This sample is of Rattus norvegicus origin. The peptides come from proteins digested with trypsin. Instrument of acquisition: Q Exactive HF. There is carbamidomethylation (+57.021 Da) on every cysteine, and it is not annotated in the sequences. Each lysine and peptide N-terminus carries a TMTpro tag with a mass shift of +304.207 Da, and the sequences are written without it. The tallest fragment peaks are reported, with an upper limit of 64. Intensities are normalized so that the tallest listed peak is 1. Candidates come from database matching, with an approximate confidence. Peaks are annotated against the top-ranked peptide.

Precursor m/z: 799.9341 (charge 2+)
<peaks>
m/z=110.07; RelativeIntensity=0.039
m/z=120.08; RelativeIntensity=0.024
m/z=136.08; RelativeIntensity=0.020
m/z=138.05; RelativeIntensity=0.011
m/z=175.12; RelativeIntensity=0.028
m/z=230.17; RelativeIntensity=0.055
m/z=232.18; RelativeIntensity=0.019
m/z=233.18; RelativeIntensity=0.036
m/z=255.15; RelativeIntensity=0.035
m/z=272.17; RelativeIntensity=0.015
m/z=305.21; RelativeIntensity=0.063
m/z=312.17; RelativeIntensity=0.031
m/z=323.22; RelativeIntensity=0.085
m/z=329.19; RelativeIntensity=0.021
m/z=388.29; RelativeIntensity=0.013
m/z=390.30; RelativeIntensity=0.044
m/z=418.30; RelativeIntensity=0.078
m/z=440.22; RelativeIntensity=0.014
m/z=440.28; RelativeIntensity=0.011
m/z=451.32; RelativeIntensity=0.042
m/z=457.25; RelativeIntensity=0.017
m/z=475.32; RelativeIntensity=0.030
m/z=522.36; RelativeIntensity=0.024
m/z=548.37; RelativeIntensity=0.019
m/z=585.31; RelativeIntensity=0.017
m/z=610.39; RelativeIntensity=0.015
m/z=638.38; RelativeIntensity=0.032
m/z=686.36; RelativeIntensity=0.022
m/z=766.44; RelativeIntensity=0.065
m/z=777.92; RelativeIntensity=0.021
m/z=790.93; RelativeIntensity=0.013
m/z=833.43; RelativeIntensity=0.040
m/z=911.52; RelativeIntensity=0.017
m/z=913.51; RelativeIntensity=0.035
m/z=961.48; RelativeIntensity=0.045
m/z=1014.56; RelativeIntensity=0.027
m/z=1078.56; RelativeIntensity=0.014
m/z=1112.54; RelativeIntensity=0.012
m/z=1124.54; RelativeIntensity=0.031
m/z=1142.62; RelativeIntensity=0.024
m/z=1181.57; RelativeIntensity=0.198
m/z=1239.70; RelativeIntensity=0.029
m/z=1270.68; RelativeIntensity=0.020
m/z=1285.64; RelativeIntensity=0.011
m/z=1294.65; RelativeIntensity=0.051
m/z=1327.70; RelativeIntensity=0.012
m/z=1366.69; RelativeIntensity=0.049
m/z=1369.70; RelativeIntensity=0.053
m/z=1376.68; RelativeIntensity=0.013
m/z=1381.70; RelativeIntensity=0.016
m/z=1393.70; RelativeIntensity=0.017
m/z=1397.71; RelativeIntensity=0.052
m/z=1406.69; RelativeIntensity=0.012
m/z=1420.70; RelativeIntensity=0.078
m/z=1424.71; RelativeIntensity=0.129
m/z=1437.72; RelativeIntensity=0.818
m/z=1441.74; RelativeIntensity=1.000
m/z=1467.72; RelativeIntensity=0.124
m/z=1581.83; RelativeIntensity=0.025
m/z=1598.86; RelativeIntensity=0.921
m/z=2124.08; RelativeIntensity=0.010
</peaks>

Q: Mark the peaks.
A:
ion	m/z
y1	175.12
y2	272.17
y3	329.19
y4	457.25
y5	585.31
y6	686.36
y7	833.43
y8	961.48
y9	1124.54
y10	1181.57
b1	418.30
b2	475.32
b3	638.38
b4	766.44
b5	913.51
b6	1014.56
b7	1142.62
b8	1270.68
b9	1327.70
y2-NH3	255.15
y3-NH3	312.17
y4-NH3	440.22
a1	390.30
a3	610.39
precursor-H2O^2+	790.93
precursor	1598.86
imm F	120.08
imm Y	136.08
tag ion	305.21

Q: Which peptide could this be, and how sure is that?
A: LGYQFTQQGPR [high]

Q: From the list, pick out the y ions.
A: y1, y2, y3, y4, y5, y6, y7, y8, y9 and y10.

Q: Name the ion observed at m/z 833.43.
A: The ion y7 accounts for m/z 833.43: the last 7 residues (FTQQGPR), charge 1+.

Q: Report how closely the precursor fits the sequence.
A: The calculated value is m/z 799.9341, and the resulting error is -0.1 ppm.